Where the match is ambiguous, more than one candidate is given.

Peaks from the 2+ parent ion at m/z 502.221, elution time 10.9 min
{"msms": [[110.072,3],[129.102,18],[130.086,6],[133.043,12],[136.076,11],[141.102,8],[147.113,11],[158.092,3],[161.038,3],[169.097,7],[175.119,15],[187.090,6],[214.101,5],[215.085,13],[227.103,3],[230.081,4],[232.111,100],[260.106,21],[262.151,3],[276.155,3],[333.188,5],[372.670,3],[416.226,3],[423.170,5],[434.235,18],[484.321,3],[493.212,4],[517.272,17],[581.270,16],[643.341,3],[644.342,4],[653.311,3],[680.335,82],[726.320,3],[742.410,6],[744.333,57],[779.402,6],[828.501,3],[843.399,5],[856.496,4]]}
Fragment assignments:
- y1 +R, 175.119
- y2 +S, 262.151
- y3 +A, 333.188
- y4 +T, 434.235
- y5 +M[+15.9949], 581.270
- y6 +Y, 744.333
- y6^2+, 372.670
- y7 +V, 843.399
- b2 +C[+57.0215]V, 260.106
- b3 +Y, 423.170
- y1-17, 158.092
- y4-18, 416.226
- y5-64, 517.272
- y6-64, 680.335
- y6-18, 726.320
- y7-64, 779.402
- a1, 133.043
- a2, 232.111
- precursor-18^2+, 493.212
- Imm-Y, 136.076
Peptide call: C[+57.0215]VYM[+15.9949]TASR
Match confidence: confident
Formula: C40H66N12O14S2
Calculated monoisotopic mass: 1002.4263 Da
Intensity explained: 77%
Cleavages seen: 7 of 7
Taxon: Homo sapiens
Precursor neutral mass: 1002.427 Da
Stretches of unproven order: none

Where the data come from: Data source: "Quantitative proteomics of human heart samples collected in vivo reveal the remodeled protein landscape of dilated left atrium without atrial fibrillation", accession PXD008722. Sample species: Homo sapiens. Sample details: material: right atrium biopsy; clinical group: mitral valve regurgitation; fraction: 7. Proteins were proteolysed with trypsin. The fragmentation method was HCD, and the measurements were made on Q Exactive.